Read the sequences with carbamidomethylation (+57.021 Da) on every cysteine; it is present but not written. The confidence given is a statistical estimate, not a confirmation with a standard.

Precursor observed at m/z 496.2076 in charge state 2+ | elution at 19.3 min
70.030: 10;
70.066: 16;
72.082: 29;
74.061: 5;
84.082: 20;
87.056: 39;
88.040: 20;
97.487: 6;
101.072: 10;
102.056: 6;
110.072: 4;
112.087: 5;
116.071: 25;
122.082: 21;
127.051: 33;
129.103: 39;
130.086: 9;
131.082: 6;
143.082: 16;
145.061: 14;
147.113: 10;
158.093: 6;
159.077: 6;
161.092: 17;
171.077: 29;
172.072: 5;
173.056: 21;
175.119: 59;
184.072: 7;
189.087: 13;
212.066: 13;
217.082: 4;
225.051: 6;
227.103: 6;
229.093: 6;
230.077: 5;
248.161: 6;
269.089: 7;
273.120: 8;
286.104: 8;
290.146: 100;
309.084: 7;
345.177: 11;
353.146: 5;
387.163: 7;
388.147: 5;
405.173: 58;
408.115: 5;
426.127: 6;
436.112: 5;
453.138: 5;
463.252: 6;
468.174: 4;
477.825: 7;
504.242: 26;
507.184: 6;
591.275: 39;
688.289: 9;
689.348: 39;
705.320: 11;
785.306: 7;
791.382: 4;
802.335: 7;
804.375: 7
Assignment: GDNNSVDDR (very high)
Chemical formula: C36H58N14O19
Calculated mass: 990.4003 Da
Matched intensity: 50%
Backbone bonds with an ion: 7 of 8
Observed mass: 990.401 Da
Annotated peaks:
175.119: y1
290.146: y2
405.173: y3
504.242: y4
591.275: y5
705.320: y6
173.056: b2
158.093: y1-NH3
273.120: y2-NH3
387.163: y3-H2O
388.147: y3-NH3
688.289: y6-NH3
802.335: y7-NH3
269.089: b3-H2O
145.061: a2
229.093: internal-NN
230.077: internal-DN
72.082: immonium V
87.056: immonium N
88.040: immonium D
112.087: immonium R-NH3

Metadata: Sample conditions: organism: Montipora capitata; material: coral tissue and skeletal matrix. For digestion, trypsin was used. Which instrument and fragmentation? Q Exactive and HCD.